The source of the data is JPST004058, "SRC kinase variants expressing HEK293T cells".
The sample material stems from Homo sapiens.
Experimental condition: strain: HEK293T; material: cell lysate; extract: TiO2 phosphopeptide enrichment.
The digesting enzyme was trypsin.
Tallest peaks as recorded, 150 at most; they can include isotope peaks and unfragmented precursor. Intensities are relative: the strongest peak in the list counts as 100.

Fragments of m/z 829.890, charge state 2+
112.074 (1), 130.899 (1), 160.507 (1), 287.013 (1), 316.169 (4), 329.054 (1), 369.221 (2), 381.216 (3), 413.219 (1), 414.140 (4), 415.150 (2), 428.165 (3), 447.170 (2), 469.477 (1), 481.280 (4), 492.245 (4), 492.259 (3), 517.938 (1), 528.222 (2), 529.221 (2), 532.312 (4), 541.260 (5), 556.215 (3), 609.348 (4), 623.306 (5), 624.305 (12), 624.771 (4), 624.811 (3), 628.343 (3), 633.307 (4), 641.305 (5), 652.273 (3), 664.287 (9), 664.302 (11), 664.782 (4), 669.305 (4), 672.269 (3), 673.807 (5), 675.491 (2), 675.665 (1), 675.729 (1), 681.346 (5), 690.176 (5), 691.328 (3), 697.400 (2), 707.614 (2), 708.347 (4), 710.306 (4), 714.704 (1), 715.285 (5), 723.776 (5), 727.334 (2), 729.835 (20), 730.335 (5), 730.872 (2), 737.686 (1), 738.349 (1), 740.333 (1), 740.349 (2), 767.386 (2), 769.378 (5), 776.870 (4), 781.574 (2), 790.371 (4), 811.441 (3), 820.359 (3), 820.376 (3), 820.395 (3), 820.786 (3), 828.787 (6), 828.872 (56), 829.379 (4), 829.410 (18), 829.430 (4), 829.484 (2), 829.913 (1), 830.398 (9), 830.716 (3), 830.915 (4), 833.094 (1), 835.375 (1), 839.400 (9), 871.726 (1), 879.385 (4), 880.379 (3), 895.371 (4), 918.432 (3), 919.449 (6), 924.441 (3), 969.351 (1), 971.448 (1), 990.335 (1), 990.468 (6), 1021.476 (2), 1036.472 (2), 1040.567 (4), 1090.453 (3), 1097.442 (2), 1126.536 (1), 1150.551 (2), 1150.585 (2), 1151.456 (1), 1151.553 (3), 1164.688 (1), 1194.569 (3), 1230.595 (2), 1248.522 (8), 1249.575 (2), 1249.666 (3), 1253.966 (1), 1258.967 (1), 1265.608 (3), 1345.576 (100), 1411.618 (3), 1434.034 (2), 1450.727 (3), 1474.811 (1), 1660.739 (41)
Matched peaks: [(691.328, "y6"), (820.376, "y7 +E"), (919.449, "y8 +V"), (990.468, "y9 +A"), (428.165, "b3 +IAY[Phospho]"), (556.215, "b4 +Q"), (669.305, "b5 +L"), (740.349, "b6 +A"), (839.400, "b7 +V"), (652.273, "b5-NH3"), (1021.476, "b9-H2O"), (528.222, "a4"), (641.305, "a5")]
Possible peptides:
  IAY[Phospho]QLAVEAESEQK	0.90
Modified residues: phosphorylation on Y3
Elemental formula: C69H112N17O28P
Matched intensity: 9%
Bonds covered: 6 of 13
Organism: Homo sapiens
Measured neutral mass: 1657.765 Da
Order not shown by the fragments: I1-Y3, A9-K14